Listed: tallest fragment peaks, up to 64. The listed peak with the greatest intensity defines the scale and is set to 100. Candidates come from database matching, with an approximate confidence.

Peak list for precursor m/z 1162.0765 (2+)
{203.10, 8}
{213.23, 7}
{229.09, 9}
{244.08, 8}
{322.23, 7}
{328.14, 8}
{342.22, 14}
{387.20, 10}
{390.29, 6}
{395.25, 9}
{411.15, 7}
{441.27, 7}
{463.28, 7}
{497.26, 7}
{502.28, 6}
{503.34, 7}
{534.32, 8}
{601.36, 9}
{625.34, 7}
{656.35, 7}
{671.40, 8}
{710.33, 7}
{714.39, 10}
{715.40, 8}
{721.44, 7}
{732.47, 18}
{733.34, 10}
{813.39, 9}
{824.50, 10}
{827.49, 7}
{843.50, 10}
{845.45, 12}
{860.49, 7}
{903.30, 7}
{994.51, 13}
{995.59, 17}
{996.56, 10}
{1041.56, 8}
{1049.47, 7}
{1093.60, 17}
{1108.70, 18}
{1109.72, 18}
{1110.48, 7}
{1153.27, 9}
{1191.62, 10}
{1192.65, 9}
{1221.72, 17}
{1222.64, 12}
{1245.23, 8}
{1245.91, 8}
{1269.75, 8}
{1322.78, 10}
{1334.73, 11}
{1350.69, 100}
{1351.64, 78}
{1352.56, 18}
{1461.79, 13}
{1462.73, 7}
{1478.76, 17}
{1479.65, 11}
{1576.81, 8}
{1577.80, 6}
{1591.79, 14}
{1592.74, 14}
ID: GLSFLDVLQPC[+57.0215]PTYNDLNTR [good, 90%]
PTMs: carbamidomethylation on C11
Precursor mass error: +3.0 ppm
Matched intensity: 47%
Backbone bonds with an ion: 7 of 19
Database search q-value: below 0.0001
Organism: Nitrosopumilus maritimus
Measured neutral mass: 2322.138 Da
Order taken from the database: G1-V7, P10-C11, T13-D16, N18-R20
Fragment ions: y11 at 1350.69, y11 isotope at 1351.64, y6 or b7 at 732.47, y12 at 1478.76, y9 at 1093.60, y13 at 1591.79, y13 isotope at 1592.74, y12-NH3 at 1461.79, b8 at 845.45, y12 isotope at 1479.65, y8 at 996.56, b4-H2O at 387.20, y6-H2O or b7-H2O at 714.39, y5-NH3 at 601.36, precursor-H2O 2+ at 1153.27, y12-NH3 isotope at 1462.73, b8-H2O at 827.49, y4 at 503.34, y3 at 390.29

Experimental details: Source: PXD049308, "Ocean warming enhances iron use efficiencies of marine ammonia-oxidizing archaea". Source species: Nitrosopumilus maritimus SCM1. The sample: strain: SCM1; material: whole cells; medium: trace metal clean medium with 1 mM ammonia. Proteolysis was carried out with trypsin. Instrument | Orbitrap Fusion. MS2 resolution: low (0.5 m/z tolerance).